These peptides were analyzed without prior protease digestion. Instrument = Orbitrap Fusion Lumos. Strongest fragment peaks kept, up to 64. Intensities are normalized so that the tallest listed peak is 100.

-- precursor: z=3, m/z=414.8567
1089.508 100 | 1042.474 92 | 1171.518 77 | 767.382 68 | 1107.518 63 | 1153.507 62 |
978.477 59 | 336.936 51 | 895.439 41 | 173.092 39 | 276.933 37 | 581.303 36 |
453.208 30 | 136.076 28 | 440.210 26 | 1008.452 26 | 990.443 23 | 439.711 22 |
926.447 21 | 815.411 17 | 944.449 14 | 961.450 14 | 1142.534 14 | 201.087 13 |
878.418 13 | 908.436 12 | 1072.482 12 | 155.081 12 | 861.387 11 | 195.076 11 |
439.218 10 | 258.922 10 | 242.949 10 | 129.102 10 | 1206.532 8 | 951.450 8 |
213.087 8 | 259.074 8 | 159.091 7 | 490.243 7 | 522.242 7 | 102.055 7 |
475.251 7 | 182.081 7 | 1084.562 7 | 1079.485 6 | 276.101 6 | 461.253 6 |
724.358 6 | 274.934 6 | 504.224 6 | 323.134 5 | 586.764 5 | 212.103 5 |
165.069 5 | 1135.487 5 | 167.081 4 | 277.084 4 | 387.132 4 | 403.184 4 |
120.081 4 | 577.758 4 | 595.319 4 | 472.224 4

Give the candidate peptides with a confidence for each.
AEM[+15.9949]QWKRDY [confident]

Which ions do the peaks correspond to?
1042.474 [y7], 1171.518 [y8], 767.382 [y5], 1107.518 [y8-CH4SO], 1153.507 [y8-H2O], 978.477 [y7-CH4SO], 895.439 [y6], 173.092 [a2], 581.303 [y4], 453.208 [y3], 136.076 [imm. Y], 439.711 [y6-NH3²⁺], 201.087 [b2], 878.418 [y6-NH3], 439.218 [y6-H2O²⁺], 259.074 [int EM[+15.9949]-H2O], 159.091 [imm. W], 522.242 [b8-H2O²⁺], 102.055 [imm. E], 182.081 [y1], 276.101 [int M[+15.9949]Q], 277.084 [int EM[+15.9949]]